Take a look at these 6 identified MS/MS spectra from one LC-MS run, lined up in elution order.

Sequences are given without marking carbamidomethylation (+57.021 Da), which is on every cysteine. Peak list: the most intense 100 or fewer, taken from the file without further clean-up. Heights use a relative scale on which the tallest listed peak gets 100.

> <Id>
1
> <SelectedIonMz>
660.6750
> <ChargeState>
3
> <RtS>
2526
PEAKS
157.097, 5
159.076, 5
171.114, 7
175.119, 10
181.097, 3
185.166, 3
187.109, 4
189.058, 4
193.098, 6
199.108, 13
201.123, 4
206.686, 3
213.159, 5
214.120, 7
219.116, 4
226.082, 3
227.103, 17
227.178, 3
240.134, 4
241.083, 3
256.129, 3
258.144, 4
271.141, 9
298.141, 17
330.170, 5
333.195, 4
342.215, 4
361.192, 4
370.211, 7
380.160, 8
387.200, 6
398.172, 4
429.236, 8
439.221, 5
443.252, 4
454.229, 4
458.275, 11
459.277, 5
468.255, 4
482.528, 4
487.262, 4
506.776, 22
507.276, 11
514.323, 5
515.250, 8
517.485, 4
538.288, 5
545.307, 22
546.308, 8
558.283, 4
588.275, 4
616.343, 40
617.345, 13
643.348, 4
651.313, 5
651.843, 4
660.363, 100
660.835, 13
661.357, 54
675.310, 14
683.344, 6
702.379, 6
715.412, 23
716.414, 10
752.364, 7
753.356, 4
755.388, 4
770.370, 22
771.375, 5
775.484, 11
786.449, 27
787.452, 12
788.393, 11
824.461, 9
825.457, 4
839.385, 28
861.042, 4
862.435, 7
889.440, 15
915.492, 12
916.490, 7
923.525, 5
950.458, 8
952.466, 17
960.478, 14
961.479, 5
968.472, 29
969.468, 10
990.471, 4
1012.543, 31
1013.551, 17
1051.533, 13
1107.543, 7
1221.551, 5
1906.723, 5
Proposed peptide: KEGEAPASPTPEAVASPVSR [confident, 99%]
Molecular formula: C84H138N24O31; Share of listed intensity explained: 46%; Cleavages seen: 12 of 19; Precursor neutral mass: 1979.003 Da; Residues whose order the peaks leave open: K1-E2, G3-A5, P6-A7, P9-T10, P17-S19
Fragment assignments: 616.343 (y6), 1012.543 (y10), 968.472 (b10), 786.449 (y8), 715.412 (y7), 770.370 (b8), 545.307 (y5), 506.776 (y10²⁺), 298.141 (b3-NH3), 227.103 (internal-PE), 1013.551 (y10+i), 617.345 (y6+i), 199.108 (internal-PT), 787.452 (y8+i), 915.492 (y9), 507.276 (y10²⁺+i), 458.275 (y4), 175.119 (y1), 969.468 (b10+i), 716.414 (y7+i), 515.250 (b5), 546.308 (y5+i), 950.458 (b10-H2O), 752.364 (b8-H2O), 916.490 (y9+i), 171.114 (internal-AV), 683.344 (b7), 771.375 (b8+i), 459.277 (y4+i), 159.076 (internal-AS), 240.134 (b2-H2O), 258.144 (b2), 454.229 (internal-PASPT), 187.109 (internal-VS), 181.097 (internal-PT-H2O), 256.129 (internal-PAS)

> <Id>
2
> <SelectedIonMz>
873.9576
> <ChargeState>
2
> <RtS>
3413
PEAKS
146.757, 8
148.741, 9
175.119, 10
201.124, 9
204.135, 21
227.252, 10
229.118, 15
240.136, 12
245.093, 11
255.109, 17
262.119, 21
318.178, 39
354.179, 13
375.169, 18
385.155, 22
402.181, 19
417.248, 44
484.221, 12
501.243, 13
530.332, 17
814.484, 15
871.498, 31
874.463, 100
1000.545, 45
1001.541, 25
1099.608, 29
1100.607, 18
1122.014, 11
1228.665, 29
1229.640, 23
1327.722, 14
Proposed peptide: FNGTVEVEGGNLIVNGK [confident, 99%]
Molecular formula: C76H123N21O26; Share of listed intensity explained: 61%; Cleavages seen: 11 of 16; Precursor neutral mass: 1745.901 Da; Residues whose order the peaks leave open: F1-N2, G3-T4, G10-L12, G16-K17
Fragment assignments: 1000.545 (y10), 417.248 (y4), 318.178 (y3), 871.498 (y9), 1228.665 (y12), 1099.608 (y11), 1001.541 (y10+i), 262.119 (b2), 204.135 (y2), 402.181 (b4-H2O), 1100.607 (y11+i), 530.332 (y5), 814.484 (y8), 229.118 (internal-VE), 1327.722 (y13), 501.243 (b5-H2O), 245.093 (b2-NH3), 201.124 (internal-TV)

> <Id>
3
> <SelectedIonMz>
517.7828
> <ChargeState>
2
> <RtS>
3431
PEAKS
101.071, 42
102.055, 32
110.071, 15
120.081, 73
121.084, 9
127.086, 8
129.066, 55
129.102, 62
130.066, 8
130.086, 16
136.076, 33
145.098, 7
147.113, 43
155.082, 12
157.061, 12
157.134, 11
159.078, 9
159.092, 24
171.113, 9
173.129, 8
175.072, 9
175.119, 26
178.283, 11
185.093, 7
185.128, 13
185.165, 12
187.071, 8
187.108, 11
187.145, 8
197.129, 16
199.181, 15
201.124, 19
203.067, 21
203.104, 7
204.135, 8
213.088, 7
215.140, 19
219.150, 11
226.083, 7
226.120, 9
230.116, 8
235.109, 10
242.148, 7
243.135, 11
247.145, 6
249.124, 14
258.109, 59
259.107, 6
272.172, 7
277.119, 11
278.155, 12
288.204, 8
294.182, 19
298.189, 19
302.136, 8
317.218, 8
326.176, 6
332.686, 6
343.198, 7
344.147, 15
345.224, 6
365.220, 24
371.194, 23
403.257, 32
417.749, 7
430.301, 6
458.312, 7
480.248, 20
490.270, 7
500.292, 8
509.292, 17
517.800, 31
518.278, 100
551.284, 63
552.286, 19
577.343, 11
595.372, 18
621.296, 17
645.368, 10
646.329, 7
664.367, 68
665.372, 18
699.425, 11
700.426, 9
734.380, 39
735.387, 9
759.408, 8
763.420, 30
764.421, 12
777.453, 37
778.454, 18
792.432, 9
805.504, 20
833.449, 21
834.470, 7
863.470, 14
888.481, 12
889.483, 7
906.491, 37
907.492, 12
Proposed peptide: GAELLADAFK [confident, 99%]
Molecular formula: C47H75N11O15; Share of listed intensity explained: 44%; Cleavages seen: 8 of 9; Precursor neutral mass: 1033.551 Da; Residues whose order the peaks leave open: G1-A2
Fragment assignments: 120.081 (F immonium), 664.367 (y6), 551.284 (y5), 129.102 (y1-H2O), 258.109 (b3), 129.066 (b2), 147.113 (y1), 101.071 (a2), 906.491 (y8), 777.453 (y7), 102.055 (E immonium), 365.220 (y3), 371.194 (b4), 480.248 (y4), 294.182 (y2), 552.286 (y5+i), 665.372 (y6+i), 778.454 (y7+i), 130.086 (y1-NH3), 907.492 (y8+i), 888.481 (y8-H2O), 121.084 (F immonium+i), 230.116 (a3), 343.198 (a4), 889.483 (y8-H2O+i), 332.686 (y6²⁺)

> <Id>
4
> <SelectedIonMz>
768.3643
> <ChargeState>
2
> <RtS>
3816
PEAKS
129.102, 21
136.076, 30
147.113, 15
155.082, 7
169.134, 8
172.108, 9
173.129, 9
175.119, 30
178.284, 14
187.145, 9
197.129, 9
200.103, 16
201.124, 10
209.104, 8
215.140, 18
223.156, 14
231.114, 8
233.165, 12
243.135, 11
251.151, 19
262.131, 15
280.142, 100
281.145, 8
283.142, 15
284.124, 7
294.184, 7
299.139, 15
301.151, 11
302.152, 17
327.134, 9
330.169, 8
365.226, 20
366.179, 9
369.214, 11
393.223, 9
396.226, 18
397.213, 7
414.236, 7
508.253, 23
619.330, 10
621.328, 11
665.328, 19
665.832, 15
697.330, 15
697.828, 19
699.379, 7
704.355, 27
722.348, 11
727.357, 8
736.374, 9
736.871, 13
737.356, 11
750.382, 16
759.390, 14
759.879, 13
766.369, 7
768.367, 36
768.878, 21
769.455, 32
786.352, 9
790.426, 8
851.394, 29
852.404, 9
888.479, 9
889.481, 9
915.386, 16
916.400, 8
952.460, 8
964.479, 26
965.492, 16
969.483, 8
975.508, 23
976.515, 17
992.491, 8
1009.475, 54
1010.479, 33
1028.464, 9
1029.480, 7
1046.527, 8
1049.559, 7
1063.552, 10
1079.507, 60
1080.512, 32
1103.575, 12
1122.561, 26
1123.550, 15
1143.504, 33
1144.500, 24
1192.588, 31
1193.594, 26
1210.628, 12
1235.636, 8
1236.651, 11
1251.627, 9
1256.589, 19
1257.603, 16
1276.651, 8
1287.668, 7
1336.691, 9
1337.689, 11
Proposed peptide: AAHLDIETFTM[Oxidation]DR [confident, 99%]
Molecular formula: C65H102N18O23S; Share of listed intensity explained: 42%; Cleavages seen: 7 of 12; Precursor neutral mass: 1534.714 Da; Residues whose order the peaks leave open: T8-D12
Fragment assignments: 280.142 (b3), 1079.507 (y9-CH4SO), 768.367 (precursor²⁺), 1143.504 (y9), 1080.512 (y9-CH4SO+i), 1192.588 (y10-CH4SO), 175.119 (y1), 851.394 (y7-CH4SO), 1193.594 (y10-CH4SO+i), 964.479 (y8-CH4SO), 1144.500 (y9+i), 508.253 (b5), 1256.589 (y10), 665.328 (y11-CH4SO²⁺), 697.828 (y11²⁺+i), 1257.603 (y10+i), 915.386 (y7), 750.382 (b7), 697.330 (y11²⁺), 262.131 (b3-H2O), 665.832 (y11-CH4SO²⁺+i), 621.328 (b6), 722.348 (y6-CH4SO), 393.223 (b4), 852.404 (y7-CH4SO+i), 1028.464 (y8), 786.352 (y6), 366.179 (internal-HLD), 281.145 (b3+i)

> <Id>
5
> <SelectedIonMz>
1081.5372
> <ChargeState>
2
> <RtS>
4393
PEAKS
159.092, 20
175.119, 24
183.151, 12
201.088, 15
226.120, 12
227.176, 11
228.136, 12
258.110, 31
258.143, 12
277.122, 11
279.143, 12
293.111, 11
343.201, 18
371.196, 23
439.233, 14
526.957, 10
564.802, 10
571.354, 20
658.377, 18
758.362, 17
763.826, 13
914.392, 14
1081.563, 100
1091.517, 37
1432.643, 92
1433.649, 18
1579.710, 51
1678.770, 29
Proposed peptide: GAEIIVFPEDGIYGFDYTR [fairly confident, 90%]
Molecular formula: C101H144N22O31; Share of listed intensity explained: 57%; Cleavages seen: 9 of 18; Precursor neutral mass: 2161.060 Da; Residues whose order the peaks leave open: G1-E3, P8-D10, G11-Y13, G14-D16, Y17-T18
Fragment assignments: 1432.643 (y12), 1579.710 (y13), 1091.517 (y9), 258.110 (b3), 1678.770 (y14), 175.119 (y1), 371.196 (b4), 343.201 (a4), 1433.649 (y12+i), 758.362 (y6), 201.088 (internal-AE), 439.233 (y3), 227.176 (internal-II)

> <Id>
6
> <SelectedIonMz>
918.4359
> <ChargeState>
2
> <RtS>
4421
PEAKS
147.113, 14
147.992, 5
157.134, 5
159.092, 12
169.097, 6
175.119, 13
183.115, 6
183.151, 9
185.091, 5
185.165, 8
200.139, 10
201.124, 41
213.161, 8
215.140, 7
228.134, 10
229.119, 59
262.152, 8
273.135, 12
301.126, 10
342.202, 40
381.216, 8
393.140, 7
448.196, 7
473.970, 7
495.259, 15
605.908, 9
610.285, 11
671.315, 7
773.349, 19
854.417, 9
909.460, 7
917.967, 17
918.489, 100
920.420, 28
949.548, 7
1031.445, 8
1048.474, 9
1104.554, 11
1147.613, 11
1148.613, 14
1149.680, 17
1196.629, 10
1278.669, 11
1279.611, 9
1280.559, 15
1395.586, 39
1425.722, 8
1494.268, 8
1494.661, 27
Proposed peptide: DLIVDMTQFYDNYAK [confident, 99%]
Molecular formula: C83H122N18O27S; Share of listed intensity explained: 49%; Cleavages seen: 11 of 14; Precursor neutral mass: 1834.857 Da; Residues whose order the peaks leave open: D1-L2, M6-T7, Y13-A14
Fragment assignments: 229.119 (b2), 201.124 (a2), 342.202 (b3), 1395.586 (y11), 920.420 (y7), 1494.661 (y12), 773.349 (y6), 495.259 (y4), 1280.559 (y10), 147.113 (y1), 610.285 (y5), 200.139 (y2-H2O), 1048.474 (y8), 1031.445 (y8-NH3), 381.216 (y3), 213.161 (internal-IV), 185.165 (internal-IV-CO), 393.140 (internal-YDN)

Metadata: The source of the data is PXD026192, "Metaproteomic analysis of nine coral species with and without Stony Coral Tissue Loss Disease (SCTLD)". Sample conditions: organism: Diploria labyrinthiformis; material: coral nubbin (tissue with skeleton). The digest was prepared with trypsin. Measurements were performed with Orbitrap Fusion Lumos as the instrument.